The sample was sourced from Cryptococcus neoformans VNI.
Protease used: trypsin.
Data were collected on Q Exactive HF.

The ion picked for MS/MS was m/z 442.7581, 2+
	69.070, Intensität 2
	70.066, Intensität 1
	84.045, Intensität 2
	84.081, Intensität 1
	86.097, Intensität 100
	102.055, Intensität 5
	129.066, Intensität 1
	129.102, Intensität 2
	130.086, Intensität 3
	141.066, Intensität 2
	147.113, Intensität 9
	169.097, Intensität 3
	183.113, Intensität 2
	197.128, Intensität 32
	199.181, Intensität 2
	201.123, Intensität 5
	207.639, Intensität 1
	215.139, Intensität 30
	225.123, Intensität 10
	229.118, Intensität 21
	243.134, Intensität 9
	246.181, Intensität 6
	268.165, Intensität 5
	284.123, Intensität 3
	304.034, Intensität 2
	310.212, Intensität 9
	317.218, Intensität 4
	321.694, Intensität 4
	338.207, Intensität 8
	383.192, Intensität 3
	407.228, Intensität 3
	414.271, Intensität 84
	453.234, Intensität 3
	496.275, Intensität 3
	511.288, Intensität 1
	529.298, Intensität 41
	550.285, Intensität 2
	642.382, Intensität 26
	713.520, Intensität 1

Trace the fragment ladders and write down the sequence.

The 2+ precursor ion, m/z 442.7581, has neutral mass 883.502 Da.

y-ion ladder, read starting at the C-terminus, from H2O plus a proton (19.018):
y1 147.113: +128.095 = K
y2 246.181: +99.068 = V
y3 317.218: +71.037 = A
y4 414.271: +97.053 = P
y5 529.298: +115.027 = D
y6 642.382: +113.084 = L/I
How far from the last y ion to MH+? 242.13 = perhaps E + L/I, or K + N (order unknown)

These steps get as far as (242.13 Da)LDPAVK, leaving the gaps open. L is written for L/I.

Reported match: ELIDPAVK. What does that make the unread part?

EL weighs 242.127, for the gap of 242.13.
Peptide mass: 883.501 Da (calculated).

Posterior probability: 99%
Assigned peaks: 86.097 immonium L/I, 414.271 y4, 529.298 y5, 215.139 a2, 642.382 y6, 229.118 int ID, 225.123 b2-H2O, 147.113 y1, 243.134 b2, 338.207 b3-H2O, 246.181 y2, 201.123 int ID-CO, 268.165 int PAV, 102.055 a1, 321.694 y6^2+, 317.218 y3, 284.123 int DPA, 130.086 y1-NH3, 383.192 int DPAV, 169.097 int PA, 453.234 b4-H2O, 550.285 b5-H2O, 84.045 immonium E-H2O, 129.102 y1-H2O, 70.066 immonium P, 84.081 immonium K-NH3, 511.288 y5-H2O, 207.639 y4^2+